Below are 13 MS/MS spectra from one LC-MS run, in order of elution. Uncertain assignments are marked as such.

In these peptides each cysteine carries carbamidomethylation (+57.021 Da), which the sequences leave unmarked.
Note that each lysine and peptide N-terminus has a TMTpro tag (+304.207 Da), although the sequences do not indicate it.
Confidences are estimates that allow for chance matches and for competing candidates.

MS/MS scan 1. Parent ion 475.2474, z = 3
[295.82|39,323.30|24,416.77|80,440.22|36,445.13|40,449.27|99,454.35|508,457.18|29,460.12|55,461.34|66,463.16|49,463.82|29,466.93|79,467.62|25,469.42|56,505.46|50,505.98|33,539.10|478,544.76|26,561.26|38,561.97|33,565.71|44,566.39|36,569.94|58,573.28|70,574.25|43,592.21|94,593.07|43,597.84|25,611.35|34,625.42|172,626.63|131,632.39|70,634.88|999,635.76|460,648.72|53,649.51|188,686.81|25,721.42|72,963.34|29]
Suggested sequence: RELEECQR
Conf.: high, 90%
Mods: only the fixed ones | Monoisotopic mass: 1422.7210 Da | Matched intensity: 16% | Bond coverage: 6 of 7 | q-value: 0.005
Peaks accounted for: {"463.16": "y3", "592.21": "y4", "721.42": "y5", "963.34": "y7", "461.34": "b1", "416.77": "b4++", "561.26": "b6++", "625.42": "b7++", "573.28": "b2-NH3", "593.07": "y4 iso1"}

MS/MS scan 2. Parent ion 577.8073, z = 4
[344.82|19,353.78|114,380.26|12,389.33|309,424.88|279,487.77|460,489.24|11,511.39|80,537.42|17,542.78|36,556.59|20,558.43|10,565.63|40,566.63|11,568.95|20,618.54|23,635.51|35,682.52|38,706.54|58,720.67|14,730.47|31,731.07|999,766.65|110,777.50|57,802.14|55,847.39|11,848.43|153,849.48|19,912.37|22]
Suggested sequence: TGGDAAAPGAAGTQAELPHRR
Conf.: high, 90%
Mods: only the fixed ones | Monoisotopic mass: 2307.2004 Da | Matched intensity: 93% | Bond coverage: 7 of 20 | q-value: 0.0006
Peaks accounted for: {"565.63": "y4", "618.54": "y11++", "682.52": "y13++", "731.07": "y14++", "487.77": "y14+++", "766.65": "y15++", "511.39": "y15+++", "802.14": "y16++", "635.51": "b4", "706.54": "b5", "353.78": "b5++", "777.50": "b6", "848.43": "b7", "424.88": "b7++", "389.33": "y10+++ or b6++", "566.63": "y4 iso1", "849.48": "b7 iso1"}

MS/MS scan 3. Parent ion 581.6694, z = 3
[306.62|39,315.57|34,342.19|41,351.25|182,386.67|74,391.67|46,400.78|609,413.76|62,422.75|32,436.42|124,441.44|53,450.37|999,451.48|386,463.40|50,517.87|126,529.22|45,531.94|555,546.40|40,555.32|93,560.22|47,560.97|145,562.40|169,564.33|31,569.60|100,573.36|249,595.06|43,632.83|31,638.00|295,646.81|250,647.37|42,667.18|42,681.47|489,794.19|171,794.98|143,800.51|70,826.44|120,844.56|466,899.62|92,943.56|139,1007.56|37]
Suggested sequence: SHTAVVYTEK
Conf.: very high, 99%
Mods: only the fixed ones | Monoisotopic mass: 1741.9860 Da | Matched intensity: 72% | Bond coverage: 6 of 9 | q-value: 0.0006
Peaks accounted for: {"681.47": "y3", "844.56": "y4", "422.75": "y4++", "943.56": "y5", "529.22": "b2", "351.25": "b4++", "800.51": "b5", "400.78": "b5++", "899.62": "b6", "450.37": "b6++", "531.94": "b7++", "646.81": "b9++", "562.40": "y2-H2O", "826.44": "y4-H2O", "463.40": "y5-H2O++", "441.44": "b6-H2O++", "573.36": "b8-H2O++", "638.00": "b9-H2O++"}

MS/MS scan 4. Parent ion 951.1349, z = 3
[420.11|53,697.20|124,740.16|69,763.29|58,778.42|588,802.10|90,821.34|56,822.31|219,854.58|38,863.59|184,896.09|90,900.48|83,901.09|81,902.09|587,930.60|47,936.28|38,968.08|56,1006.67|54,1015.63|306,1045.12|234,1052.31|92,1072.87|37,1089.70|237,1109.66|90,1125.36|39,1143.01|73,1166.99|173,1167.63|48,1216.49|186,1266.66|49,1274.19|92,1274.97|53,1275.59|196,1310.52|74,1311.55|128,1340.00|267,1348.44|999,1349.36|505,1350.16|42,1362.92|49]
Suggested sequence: DTGEN[Deamidated]TEGKKDEDAGQDE
Conf.: high, 85%
Not ruled out: something else (very low, 15%)
Mods: deamidation on N5 | Monoisotopic mass: 2850.3825 Da | Matched intensity: 48% | Bond coverage: 10 of 17 | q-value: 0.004
Peaks accounted for: {"763.29": "y7", "1310.52": "y9", "900.48": "y11++", "1015.63": "y13++", "1072.87": "y14++", "1216.49": "y17++", "420.11": "b1", "822.31": "b5", "1052.31": "b7", "1045.12": "b11++", "697.20": "b11+++", "1109.66": "b12++", "740.16": "b12+++", "1166.99": "b13++", "778.42": "b13+++", "802.10": "b14+++", "902.09": "b17+++", "1006.67": "y13-H2O++"}

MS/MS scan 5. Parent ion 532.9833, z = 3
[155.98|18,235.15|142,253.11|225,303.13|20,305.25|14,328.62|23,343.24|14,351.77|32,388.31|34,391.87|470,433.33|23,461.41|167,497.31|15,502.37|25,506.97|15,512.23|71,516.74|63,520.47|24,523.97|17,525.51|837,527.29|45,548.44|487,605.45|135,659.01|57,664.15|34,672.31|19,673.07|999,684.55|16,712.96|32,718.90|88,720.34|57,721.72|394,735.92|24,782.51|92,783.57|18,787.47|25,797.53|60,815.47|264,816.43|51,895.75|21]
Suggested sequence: QDGPLPKPH
Conf.: very high, 99%
Mods: only the fixed ones | Monoisotopic mass: 1595.9281 Da | Matched intensity: 82% | Bond coverage: 7 of 8 | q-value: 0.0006
Peaks accounted for: {"253.11": "y2", "782.51": "y4", "391.87": "y4++", "525.51": "y7++", "433.33": "b1", "548.44": "b2", "605.45": "b3", "351.77": "b4++", "815.47": "b5", "673.07": "b7++", "721.72": "b8++", "235.15": "y2-H2O", "797.53": "b5-H2O", "520.47": "a2", "783.57": "y4 iso1", "816.43": "b5 iso1"}

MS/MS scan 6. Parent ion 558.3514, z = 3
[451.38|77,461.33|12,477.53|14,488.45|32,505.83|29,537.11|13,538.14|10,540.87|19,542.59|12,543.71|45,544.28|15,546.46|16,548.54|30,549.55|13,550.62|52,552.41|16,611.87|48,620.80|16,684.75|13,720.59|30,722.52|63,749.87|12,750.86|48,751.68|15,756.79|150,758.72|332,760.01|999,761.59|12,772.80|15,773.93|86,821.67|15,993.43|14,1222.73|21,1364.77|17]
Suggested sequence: RPFFTGLVK
Conf.: high, 90%
Mods: only the fixed ones | Monoisotopic mass: 1672.0321 Da | Matched intensity: 12% | Bond coverage: 5 of 8 | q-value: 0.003
Peaks accounted for: {"451.38": "y1", "550.62": "y2", "720.59": "y4", "821.67": "y5", "505.83": "b6++", "1222.73": "b8", "611.87": "b8++"}

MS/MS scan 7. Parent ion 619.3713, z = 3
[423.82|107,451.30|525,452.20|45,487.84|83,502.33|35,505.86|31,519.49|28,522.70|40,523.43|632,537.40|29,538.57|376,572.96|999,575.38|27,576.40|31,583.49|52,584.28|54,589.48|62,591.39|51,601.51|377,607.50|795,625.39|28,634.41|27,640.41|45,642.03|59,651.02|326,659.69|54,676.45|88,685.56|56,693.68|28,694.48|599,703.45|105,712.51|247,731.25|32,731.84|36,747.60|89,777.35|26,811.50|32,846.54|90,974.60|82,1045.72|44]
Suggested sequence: SELIVQAVSSSK
Conf.: very high, 99%
Mods: only the fixed ones | Monoisotopic mass: 1855.0912 Da | Matched intensity: 81% | Bond coverage: 9 of 11 | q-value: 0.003
Peaks accounted for: {"451.30": "y1", "538.57": "y2", "625.39": "y3", "712.51": "y4", "811.50": "y5", "505.86": "y7++", "634.41": "b3", "747.60": "b4", "846.54": "b5", "423.82": "b5++", "974.60": "b6", "487.84": "b6++", "1045.72": "b7", "523.43": "b7++", "572.96": "b8++", "703.45": "b11++", "651.02": "b10-H2O++", "607.50": "b9-H2O++ or y3-H2O", "694.48": "b11-H2O++ or y4-H2O", "452.20": "y1 iso1"}

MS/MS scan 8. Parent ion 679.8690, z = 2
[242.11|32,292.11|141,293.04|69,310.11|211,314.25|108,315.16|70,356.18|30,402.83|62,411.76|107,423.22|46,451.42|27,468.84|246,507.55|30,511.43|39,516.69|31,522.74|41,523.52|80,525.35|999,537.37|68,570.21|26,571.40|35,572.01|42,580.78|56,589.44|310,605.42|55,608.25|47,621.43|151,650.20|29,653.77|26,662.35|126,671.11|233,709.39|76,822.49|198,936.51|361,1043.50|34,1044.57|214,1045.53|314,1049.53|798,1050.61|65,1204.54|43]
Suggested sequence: AMTTLNIQY
Conf.: very high, 99%
Mods: only the fixed ones | Monoisotopic mass: 1357.7236 Da | Matched intensity: 40% | Bond coverage: 5 of 8 | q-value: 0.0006
Peaks accounted for: {"310.11": "y2", "423.22": "y3", "537.37": "y4", "650.20": "y5", "608.25": "b3", "709.39": "b4", "822.49": "b5", "936.51": "b6", "1049.53": "b7", "292.11": "y2-H2O", "671.11": "p-H2O++", "1050.61": "b7 iso1"}

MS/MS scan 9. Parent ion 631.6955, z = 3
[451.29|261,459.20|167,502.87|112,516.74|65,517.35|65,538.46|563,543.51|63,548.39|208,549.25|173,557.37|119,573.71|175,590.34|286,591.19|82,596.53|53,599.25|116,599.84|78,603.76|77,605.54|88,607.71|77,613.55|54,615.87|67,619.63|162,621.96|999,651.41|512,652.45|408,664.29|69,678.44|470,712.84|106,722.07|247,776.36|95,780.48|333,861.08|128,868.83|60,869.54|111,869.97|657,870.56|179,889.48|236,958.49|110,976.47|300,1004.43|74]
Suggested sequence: GLDWLSHELSK
Conf.: very high, 99%
Mods: only the fixed ones | Monoisotopic mass: 1892.0653 Da | Matched intensity: 64% | Bond coverage: 8 of 10 | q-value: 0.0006
Peaks accounted for: {"451.29": "y1", "538.46": "y2", "651.41": "y3", "780.48": "y4", "459.20": "y5++", "1004.43": "y6", "502.87": "y6++", "590.34": "b3", "776.36": "b4", "889.48": "b5", "976.47": "b6", "557.37": "b7++", "621.96": "b8++", "678.44": "b9++", "722.07": "b10++", "958.49": "b6-H2O", "548.39": "b7-H2O++", "712.84": "b10-H2O++", "591.19": "b3 iso1"}

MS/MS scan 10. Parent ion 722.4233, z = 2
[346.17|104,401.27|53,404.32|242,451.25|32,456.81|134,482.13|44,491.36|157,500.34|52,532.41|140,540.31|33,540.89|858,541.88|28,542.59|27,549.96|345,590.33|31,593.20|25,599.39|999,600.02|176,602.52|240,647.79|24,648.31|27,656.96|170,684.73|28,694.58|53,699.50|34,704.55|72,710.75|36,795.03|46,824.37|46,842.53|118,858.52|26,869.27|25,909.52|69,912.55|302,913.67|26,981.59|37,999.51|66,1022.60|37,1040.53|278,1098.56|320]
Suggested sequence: VPTPNVSVVDL
Conf.: very high, 99%
Mods: only the fixed ones | Monoisotopic mass: 1442.8305 Da | Matched intensity: 36% | Bond coverage: 6 of 10 | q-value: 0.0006
Peaks accounted for: {"346.17": "y3", "532.41": "y5", "842.53": "y8", "1040.53": "y10", "404.32": "b1", "602.52": "b3", "699.50": "b4", "912.55": "b6", "999.51": "b7", "1098.56": "b8", "824.37": "y8-H2O", "1022.60": "y10-H2O", "981.59": "b7-H2O", "913.67": "b6 iso1"}

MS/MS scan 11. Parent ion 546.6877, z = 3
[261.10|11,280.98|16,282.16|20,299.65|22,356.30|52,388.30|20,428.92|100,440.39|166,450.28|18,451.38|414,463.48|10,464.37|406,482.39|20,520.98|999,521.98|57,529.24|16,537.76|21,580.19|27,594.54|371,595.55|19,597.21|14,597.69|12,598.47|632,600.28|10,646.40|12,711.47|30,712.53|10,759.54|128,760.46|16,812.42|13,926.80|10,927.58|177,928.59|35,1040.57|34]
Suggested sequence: IIDLPALFK
Conf.: very high, 99%
Mods: only the fixed ones | Monoisotopic mass: 1637.0413 Da | Matched intensity: 92% | Bond coverage: 6 of 8 | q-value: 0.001
Peaks accounted for: {"451.38": "y1", "598.47": "y2", "299.65": "y2++", "711.47": "y3", "356.30": "y3++", "440.39": "y5++", "646.40": "b3", "759.54": "b4", "428.92": "b5++", "927.58": "b6", "464.37": "b6++", "1040.57": "b7", "520.98": "b7++", "594.54": "b8++", "712.53": "y3 iso1", "760.46": "b4 iso1", "928.59": "b6 iso1"}

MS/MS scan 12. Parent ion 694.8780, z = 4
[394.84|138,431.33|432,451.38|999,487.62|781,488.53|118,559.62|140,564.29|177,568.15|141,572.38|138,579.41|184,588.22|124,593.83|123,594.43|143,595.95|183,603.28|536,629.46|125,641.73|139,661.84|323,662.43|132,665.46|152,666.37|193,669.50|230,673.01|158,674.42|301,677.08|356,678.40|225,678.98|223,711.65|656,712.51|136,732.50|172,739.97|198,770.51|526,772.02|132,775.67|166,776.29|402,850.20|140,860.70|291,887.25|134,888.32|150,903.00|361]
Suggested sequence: YHALLIPSCPGALTDLASSGSLAR via the M+2 peak
Conf.: very low, 30%
Not ruled out: something else (moderate, 70%)
Peaks accounted for: {"677.08": "y7", "431.33": "y9++", "595.95": "y12++", "572.38": "y6-H2O"}

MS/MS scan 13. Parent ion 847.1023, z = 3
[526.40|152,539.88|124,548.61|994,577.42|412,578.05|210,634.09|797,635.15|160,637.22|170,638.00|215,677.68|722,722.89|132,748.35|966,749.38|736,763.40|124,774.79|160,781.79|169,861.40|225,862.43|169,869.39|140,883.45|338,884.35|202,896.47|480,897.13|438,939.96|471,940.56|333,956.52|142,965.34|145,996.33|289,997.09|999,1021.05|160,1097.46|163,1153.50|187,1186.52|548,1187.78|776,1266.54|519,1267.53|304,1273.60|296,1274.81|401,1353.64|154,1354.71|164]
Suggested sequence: N[Deamidated]DVFDSLGISPDLLPDDFVR
Conf.: moderate, 80%
Not ruled out: something else (very low, 20%)
Peaks accounted for: {"748.35": "y6", "861.40": "y7", "1186.52": "y10", "1273.60": "y11", "637.22": "y11++", "1153.50": "b8", "1266.54": "b9", "1353.64": "b10", "677.68": "b10++", "956.52": "y8-H2O", "763.40": "b4-H2O", "965.34": "b6-H2O", "774.79": "b12-H2O++ or b12-NH3++", "896.47": "b14++ or b5", "1267.53": "b9 iso1", "1354.71": "b10 iso1"}

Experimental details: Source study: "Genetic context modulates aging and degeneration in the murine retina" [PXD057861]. The sample was prepared from Mus musculus. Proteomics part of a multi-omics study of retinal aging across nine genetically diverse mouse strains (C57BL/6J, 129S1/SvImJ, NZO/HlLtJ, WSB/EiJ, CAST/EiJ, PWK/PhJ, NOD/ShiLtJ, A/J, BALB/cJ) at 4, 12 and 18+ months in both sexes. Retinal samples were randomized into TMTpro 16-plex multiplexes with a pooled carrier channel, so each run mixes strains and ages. Experimental condition: material: retina; mixed conditions: nine mouse strains at 4, 12 and 18 months, both sexes, plus pooled carrier channel. The peptides come from proteins digested with trypsin. How were the spectra acquired? On Orbitrap Eclipse, using CID. Fragment m/z values are accurate only to about 0.5.